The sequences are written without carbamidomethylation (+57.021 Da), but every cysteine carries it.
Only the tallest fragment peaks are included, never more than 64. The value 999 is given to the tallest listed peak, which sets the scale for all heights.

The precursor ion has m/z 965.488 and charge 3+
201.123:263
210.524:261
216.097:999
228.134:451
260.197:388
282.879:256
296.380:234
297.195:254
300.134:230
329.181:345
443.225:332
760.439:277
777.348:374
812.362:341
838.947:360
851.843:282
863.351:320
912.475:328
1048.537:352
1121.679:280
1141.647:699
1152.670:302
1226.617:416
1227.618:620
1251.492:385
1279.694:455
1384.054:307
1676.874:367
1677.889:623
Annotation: 216.097 [b2], 260.197 [y2], 329.181 [b3], 443.225 [b4], 838.947 [y15²⁺], 1141.647 [y10], 1226.617 [y22²⁺], 1676.874 [y15], 1677.889 [y15+i]
Candidate sequences: {"NTLNPSEVTFDPETAHPNLILSEDLK": 0.60}
Observed mass: 2893.442 Da

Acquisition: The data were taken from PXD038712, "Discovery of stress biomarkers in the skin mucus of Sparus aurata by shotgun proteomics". Derived from Sparus aurata. Sample conditions: material: skin mucus; treatment: hypoxia. The peptides come from proteins digested with trypsin. The instrument used was Q Exactive.